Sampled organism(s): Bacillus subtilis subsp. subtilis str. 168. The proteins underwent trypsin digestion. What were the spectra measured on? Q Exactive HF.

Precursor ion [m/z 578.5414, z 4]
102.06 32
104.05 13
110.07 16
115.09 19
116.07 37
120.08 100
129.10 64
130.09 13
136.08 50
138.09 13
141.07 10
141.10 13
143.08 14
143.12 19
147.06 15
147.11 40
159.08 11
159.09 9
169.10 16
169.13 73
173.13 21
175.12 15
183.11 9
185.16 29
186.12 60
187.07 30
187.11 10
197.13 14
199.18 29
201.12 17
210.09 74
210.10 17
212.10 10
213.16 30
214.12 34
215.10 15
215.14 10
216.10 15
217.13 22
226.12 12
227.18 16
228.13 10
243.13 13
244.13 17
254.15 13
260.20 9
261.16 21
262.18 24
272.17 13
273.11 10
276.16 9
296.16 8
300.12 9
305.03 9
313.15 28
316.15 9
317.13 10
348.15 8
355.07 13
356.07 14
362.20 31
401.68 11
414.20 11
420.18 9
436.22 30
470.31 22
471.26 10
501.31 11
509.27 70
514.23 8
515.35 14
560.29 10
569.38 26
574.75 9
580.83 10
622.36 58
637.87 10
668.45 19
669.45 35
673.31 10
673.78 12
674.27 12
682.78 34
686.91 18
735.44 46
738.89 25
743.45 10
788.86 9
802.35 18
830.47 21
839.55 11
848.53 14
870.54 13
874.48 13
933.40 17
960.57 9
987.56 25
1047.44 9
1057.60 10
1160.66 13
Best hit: M[Oxidation]LHQFEMNTTDVLLLFTNK
Reliability: 0.98
Elemental formula: C103H163N25O31S2; Precursor error: -1.0 ppm; Matched intensity: 34%; Residues the ladder does not order: M1-F5, T10-D11
Labelled peaks:
E immonium 102.06
M immonium 104.05
H immonium 110.07
F immonium 120.08
y1-H2O 129.10
y1-NH3 130.09
y1 147.11
b2-CH4SO 197.13
y2-NH3 244.13
y2 261.16
int(TDV) 316.15
y3 362.20
b6++ 401.68
y4 509.27
b9++ 574.75
y5 622.36
b5 673.31
b11-H2O++ 673.78
b11-NH3++ 674.27
b11++ 682.78
y6 735.44
b13++ 788.86
b6 802.35
y7 848.53
b7 933.40
b8 1047.44